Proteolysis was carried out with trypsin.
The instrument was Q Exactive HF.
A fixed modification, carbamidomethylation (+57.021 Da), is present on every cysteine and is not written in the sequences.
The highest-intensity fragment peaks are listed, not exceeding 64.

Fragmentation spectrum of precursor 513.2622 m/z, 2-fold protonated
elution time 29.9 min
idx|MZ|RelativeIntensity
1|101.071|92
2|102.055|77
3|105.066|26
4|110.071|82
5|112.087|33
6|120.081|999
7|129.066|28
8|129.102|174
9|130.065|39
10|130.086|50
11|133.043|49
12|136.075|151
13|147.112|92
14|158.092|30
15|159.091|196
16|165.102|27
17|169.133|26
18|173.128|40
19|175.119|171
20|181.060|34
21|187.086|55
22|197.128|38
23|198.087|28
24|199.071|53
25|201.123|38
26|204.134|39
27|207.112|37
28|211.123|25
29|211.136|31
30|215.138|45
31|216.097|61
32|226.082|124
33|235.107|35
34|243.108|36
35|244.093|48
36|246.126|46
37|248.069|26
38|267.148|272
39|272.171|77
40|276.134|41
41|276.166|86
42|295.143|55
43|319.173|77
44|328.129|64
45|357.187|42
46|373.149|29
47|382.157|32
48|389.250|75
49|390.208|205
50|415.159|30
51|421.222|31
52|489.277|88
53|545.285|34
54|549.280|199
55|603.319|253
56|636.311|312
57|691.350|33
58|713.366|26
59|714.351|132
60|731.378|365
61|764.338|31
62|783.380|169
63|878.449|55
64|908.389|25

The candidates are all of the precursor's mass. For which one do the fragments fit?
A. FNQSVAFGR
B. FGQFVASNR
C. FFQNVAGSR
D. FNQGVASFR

Final answer: C, FFQNVAGSR. How many b and y ions match? 2 for A, 2 for B, 9 for C and 2 for D.

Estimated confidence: 0.99
Fragment ions: 101.071 -> Imm-Q, 112.087 -> Imm-R-NH3, 120.081 -> Imm-F, 129.066 -> int. AG, 158.092 -> y1-NH3, 175.119 -> y1, 198.087 -> int. AGS-H2O, 216.097 -> int. AGS, 243.108 -> int. QN, 267.148 -> a2, 276.134 -> int. FQ, 295.143 -> b2, 319.173 -> y3, 357.187 -> y7-H2O^2, 390.208 -> y4, 489.277 -> y5, 603.319 -> y6, 636.311 -> b5, 713.366 -> y7-H2O, 714.351 -> y7-NH3, 731.378 -> y7, 878.449 -> y8